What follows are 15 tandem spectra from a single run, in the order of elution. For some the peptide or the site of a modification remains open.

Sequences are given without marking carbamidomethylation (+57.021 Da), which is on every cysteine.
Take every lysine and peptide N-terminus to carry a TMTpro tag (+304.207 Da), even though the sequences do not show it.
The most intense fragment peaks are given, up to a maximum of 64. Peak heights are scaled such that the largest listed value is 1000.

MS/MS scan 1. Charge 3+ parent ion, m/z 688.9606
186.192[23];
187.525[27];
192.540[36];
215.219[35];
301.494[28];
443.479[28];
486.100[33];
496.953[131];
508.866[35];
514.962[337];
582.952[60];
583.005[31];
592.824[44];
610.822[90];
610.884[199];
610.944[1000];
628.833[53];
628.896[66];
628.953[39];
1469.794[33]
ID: unassigned
Observed mass: 2063.860 Da

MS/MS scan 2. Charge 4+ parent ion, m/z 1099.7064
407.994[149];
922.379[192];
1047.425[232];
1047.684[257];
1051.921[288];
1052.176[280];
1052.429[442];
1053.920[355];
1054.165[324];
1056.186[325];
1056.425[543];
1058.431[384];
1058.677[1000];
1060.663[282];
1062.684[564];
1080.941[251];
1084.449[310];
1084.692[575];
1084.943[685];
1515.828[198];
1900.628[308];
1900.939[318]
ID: unidentified
Observed mass: 4394.796 Da

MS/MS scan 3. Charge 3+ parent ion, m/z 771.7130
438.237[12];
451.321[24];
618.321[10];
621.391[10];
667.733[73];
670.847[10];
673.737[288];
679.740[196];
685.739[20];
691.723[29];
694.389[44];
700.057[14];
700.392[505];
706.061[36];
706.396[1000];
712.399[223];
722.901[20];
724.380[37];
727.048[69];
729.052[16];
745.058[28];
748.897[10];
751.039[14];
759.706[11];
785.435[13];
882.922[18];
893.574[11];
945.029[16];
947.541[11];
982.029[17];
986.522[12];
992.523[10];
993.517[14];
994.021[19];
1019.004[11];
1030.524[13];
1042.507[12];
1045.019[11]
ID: none found
Observed mass: 2312.117 Da

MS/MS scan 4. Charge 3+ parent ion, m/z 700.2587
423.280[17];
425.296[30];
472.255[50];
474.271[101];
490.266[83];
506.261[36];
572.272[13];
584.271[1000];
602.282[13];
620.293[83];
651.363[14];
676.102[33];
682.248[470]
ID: unknown
Observed mass: 2097.754 Da

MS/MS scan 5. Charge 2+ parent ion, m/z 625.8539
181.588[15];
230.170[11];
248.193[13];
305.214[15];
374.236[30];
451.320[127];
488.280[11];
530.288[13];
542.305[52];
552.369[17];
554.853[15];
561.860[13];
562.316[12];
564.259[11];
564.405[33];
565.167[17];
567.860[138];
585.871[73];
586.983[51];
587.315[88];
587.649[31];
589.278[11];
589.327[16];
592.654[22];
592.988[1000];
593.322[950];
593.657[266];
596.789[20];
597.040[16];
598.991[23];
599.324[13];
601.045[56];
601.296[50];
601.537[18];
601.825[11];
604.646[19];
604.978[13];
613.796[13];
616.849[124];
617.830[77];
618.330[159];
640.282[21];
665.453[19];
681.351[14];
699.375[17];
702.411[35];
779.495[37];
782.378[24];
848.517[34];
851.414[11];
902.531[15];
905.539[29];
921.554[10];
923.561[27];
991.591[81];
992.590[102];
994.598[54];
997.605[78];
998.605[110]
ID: unidentified
Observed mass: 1249.693 Da

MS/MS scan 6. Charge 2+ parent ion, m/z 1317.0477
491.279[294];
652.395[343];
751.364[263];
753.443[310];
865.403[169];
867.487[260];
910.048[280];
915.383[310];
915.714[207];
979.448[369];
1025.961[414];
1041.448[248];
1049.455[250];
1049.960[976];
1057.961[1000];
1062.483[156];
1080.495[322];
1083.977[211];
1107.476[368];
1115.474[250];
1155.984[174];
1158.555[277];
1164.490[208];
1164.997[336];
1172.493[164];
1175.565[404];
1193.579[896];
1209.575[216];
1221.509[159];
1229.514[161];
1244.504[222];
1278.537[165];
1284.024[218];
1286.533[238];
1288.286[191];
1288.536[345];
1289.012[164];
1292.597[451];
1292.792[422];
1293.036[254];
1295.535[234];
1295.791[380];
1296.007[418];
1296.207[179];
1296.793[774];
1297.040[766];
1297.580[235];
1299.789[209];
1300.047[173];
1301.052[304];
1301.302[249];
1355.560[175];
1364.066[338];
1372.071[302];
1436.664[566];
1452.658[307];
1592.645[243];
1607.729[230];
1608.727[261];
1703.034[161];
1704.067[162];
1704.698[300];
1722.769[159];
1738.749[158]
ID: no reliable match
Observed mass: 2632.081 Da

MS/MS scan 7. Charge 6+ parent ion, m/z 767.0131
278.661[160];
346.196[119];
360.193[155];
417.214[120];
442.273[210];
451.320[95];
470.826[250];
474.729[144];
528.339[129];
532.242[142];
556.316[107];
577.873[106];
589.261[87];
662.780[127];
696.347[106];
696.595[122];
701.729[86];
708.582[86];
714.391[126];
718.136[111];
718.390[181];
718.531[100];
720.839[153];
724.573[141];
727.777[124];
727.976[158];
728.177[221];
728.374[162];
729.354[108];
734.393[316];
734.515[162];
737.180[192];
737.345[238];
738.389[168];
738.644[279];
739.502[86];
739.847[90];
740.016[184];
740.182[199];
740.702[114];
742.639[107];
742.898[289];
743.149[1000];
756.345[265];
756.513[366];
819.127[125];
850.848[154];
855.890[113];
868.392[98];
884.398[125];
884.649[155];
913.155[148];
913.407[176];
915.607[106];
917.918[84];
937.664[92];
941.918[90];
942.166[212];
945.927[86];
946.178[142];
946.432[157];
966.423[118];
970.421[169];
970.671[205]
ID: unknown
Observed mass: 4596.035 Da

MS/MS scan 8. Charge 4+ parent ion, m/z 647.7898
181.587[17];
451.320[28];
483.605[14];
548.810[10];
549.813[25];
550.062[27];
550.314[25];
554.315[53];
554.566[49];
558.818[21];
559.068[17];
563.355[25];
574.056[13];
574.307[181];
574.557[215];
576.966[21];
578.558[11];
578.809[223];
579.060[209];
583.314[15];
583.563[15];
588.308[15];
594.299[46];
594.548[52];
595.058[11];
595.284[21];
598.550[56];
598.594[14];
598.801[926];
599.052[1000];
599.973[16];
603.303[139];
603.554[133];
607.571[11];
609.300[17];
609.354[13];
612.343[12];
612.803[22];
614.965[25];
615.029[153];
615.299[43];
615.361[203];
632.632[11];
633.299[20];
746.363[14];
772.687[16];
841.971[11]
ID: unassigned
Observed mass: 2587.130 Da

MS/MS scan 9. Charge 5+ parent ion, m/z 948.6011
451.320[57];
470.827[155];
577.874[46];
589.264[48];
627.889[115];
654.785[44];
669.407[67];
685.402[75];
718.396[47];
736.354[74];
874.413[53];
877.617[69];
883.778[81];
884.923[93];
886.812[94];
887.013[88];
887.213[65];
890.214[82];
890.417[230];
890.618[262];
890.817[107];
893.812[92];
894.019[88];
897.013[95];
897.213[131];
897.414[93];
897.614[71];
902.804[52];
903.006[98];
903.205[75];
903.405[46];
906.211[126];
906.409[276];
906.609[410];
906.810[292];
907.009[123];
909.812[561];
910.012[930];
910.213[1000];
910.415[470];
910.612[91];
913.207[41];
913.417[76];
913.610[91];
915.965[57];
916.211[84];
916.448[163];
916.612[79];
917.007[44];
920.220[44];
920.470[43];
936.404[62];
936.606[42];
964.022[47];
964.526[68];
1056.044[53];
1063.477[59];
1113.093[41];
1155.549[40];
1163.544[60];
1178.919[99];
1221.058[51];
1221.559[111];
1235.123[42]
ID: no confident match
Observed mass: 4737.969 Da

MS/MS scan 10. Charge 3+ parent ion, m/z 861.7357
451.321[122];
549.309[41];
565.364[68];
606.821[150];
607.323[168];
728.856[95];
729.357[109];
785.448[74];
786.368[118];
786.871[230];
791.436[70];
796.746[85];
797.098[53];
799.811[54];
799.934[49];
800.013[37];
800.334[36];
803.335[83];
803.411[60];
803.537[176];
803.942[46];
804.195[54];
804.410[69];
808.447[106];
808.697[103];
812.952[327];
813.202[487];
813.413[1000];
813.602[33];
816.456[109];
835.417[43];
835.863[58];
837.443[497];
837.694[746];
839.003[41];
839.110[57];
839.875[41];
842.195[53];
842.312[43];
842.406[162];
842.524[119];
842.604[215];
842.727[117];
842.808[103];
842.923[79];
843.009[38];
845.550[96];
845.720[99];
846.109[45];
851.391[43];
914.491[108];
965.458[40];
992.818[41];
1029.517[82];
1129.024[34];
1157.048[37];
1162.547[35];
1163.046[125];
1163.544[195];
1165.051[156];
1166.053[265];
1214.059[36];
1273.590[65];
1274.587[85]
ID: not identified
Observed mass: 2582.185 Da

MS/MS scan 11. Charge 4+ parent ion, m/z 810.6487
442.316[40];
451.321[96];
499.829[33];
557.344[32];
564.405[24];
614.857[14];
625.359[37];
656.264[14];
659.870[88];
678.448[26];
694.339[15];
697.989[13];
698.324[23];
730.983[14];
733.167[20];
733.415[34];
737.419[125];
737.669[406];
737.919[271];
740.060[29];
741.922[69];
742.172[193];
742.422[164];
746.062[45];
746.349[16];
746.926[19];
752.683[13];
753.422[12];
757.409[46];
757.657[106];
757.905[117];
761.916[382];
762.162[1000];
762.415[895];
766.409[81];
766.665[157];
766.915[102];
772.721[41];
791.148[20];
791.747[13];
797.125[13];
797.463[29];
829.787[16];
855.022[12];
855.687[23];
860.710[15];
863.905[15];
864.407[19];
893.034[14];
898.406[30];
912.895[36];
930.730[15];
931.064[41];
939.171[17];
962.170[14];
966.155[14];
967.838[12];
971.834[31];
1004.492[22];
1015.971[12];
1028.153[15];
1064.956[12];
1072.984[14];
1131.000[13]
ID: unidentified
Observed mass: 3238.566 Da

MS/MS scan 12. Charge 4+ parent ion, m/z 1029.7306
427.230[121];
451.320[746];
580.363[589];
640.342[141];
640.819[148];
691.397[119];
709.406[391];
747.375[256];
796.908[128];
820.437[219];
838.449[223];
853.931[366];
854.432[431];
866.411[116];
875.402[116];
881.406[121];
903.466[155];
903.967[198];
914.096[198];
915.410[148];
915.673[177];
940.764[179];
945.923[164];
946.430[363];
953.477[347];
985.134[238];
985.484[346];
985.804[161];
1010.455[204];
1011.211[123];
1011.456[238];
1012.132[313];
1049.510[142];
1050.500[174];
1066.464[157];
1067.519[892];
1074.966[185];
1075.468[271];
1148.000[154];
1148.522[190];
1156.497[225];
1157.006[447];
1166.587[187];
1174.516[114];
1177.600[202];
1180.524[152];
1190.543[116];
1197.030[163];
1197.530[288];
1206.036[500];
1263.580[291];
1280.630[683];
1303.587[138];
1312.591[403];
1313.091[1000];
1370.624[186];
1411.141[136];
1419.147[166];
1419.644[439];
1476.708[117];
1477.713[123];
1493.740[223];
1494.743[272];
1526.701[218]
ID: unidentified
Observed mass: 4114.893 Da

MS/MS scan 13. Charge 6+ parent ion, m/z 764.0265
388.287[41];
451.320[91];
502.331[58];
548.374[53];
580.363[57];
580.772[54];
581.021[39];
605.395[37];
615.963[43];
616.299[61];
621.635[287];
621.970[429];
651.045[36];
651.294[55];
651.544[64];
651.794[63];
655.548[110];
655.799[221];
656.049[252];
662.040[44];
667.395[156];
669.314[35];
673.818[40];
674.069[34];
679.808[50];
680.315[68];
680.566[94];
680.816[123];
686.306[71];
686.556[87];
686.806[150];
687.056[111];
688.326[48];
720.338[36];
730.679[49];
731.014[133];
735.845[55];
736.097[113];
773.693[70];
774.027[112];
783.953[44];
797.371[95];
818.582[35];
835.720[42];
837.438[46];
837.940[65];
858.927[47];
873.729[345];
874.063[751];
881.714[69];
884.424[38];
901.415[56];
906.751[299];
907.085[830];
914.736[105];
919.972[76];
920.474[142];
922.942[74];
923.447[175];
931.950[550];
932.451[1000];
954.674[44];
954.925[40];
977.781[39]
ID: no peptide assigned
Observed mass: 4578.115 Da

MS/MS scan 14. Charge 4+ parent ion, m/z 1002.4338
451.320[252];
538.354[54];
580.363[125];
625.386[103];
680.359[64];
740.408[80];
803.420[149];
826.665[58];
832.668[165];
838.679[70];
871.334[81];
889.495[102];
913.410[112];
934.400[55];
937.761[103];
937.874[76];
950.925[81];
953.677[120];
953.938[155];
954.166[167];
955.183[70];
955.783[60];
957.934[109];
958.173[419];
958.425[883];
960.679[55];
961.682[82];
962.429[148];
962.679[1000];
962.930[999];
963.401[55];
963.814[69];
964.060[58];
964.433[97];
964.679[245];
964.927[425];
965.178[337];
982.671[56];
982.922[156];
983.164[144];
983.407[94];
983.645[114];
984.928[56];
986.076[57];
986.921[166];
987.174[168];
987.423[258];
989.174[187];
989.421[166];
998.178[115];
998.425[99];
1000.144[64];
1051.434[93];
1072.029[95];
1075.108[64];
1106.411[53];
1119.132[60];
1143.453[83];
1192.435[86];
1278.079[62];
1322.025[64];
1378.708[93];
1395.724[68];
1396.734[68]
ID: no confident match
Observed mass: 4005.706 Da

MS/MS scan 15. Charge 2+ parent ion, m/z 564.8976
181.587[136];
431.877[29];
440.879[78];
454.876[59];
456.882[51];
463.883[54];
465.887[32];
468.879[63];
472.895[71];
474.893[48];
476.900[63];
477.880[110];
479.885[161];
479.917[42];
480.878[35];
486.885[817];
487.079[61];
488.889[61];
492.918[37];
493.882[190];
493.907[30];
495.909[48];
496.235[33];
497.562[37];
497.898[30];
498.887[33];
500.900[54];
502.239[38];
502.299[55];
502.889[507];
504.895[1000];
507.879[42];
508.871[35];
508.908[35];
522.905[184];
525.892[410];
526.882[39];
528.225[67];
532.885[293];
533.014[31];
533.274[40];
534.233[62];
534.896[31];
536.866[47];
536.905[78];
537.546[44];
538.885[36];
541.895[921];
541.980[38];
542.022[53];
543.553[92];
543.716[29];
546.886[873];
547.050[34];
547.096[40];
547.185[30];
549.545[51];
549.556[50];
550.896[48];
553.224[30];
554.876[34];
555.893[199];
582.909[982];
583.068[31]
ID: unidentified
Observed mass: 1127.781 Da

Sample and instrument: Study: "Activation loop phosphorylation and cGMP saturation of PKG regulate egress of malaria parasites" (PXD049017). Sample origin: Plasmodium falciparum 3D7. Sample conditions: strain: 3D7; material: schizonts; treatment: compound 2 for 2 h then washout for 15 min; extract: phosphopeptides (SMOAC TiO2 and Fe-NTA), high pH reversed-phase fraction; tmt mix: PKG-GFP control, pkg T695A and pkg T695E lines (rapamycin treated), 3 biological x 2 technical replicates; fraction: 4. Digested with trypsin. Acquired on Orbitrap Eclipse with CID.